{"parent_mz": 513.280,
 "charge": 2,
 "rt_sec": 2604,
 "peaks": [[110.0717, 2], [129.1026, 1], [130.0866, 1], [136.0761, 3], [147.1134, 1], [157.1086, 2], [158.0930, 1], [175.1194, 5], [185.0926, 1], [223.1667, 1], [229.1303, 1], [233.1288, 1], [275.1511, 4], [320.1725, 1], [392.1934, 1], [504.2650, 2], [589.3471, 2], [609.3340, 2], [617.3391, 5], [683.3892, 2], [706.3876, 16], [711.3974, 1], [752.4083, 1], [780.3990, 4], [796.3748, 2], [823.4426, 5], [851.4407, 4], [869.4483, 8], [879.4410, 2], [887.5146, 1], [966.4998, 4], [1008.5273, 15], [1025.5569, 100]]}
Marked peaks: 136.0761 -> immonium Y, 157.1086 -> y_1-H2O, 158.0930 -> y_1-NH3, 175.1194 -> y_1, 229.1303 -> y_2-NH3, 320.1725 -> b_2, 392.1934 -> y_3-NH3, 504.2650 -> b_4, 589.3471 -> a_5, 609.3340 -> y_5, 617.3391 -> b_5, 706.3876 -> y_6, 752.4083 -> a_6, 780.3990 -> b_6, 823.4426 -> a_7, 851.4407 -> b_7, 869.4483 -> y_7, 1025.5569 -> p
Possible peptides:
1. RYPSIYAR, probability 0.99
PTMs: none; Monoisotopic mass: 1024.5454 Da; Bond coverage: 7 of 7; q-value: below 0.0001

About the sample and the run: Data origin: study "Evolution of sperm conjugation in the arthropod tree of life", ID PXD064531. Enzyme used for proteolysis: trypsin. Spectra were acquired on Orbitrap Fusion Lumos.